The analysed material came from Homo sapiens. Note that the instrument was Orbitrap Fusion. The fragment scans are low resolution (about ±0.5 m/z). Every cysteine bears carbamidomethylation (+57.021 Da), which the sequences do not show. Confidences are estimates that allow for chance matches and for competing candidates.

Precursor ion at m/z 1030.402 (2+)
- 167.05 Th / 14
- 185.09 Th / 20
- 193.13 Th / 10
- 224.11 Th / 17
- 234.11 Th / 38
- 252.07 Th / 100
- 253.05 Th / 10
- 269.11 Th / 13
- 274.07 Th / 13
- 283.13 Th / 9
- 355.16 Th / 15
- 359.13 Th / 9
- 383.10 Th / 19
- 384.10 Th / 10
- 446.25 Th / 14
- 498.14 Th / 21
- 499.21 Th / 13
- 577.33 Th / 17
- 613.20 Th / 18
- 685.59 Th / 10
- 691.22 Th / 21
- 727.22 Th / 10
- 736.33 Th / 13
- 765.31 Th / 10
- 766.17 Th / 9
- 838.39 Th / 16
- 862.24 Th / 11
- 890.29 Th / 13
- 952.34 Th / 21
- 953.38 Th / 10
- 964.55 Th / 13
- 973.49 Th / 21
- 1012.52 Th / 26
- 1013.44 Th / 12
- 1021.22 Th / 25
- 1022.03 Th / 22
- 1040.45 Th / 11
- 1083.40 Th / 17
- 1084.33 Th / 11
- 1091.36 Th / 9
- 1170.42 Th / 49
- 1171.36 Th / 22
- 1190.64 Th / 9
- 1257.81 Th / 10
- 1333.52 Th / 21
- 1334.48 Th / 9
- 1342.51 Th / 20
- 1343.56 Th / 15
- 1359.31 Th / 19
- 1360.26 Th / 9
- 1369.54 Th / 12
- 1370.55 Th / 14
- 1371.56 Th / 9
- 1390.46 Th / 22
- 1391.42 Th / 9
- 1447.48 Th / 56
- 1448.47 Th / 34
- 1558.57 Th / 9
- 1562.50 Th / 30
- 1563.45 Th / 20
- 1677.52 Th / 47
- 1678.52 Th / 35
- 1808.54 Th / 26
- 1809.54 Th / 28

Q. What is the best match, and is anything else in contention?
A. GGHMDDGGYSMNFNMSSSR(+10.01)
Estimated confidence: 0.99
Alternative assignments: nothing close

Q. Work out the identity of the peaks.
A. 185.09 -> y1, 359.13 -> y3, 446.25 -> y4, 577.33 -> y5, 691.22 -> y6, 838.39 -> y7, 952.34 -> y8, 1083.40 -> y9, 1170.42 -> y10, 1333.52 -> y11, 1390.46 -> y12, 1447.48 -> y13, 1562.50 -> y14, 1677.52 -> y15, 1808.54 -> y16, 973.49 -> y17²⁺, 252.07 -> b3, 383.10 -> b4, 498.14 -> b5, 613.20 -> b6, 727.22 -> b8, 890.29 -> b9, 1369.54 -> b13, 167.05 -> y1-H2O, 234.11 -> b3-H2O, 224.11 -> a3, 355.16 -> a4, 862.24 -> a9, 1021.22 -> p-H2O²⁺, 953.38 -> y8 iso1, 1084.33 -> y9 iso1, 1171.36 -> y10 iso1, 1334.48 -> y11 iso1, 1391.42 -> y12 iso1, 1448.47 -> y13 iso1, 1563.45 -> y14 iso1, 1678.52 -> y15 iso1, 1809.54 -> y16 iso1

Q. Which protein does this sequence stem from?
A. RNA-binding motif protein, X chromosome (RBMX, P38159), residues 126 to 144 (other genes whose proteins hold it: 1).

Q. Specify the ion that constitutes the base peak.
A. What appears at m/z 252.07 is b3, namely the first 3 residues (GGH), charge 1+.

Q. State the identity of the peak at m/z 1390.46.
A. That's y12 at m/z 1390.46, in other words the last 12 residues (GYSMNFNMSSSR), charge 1+.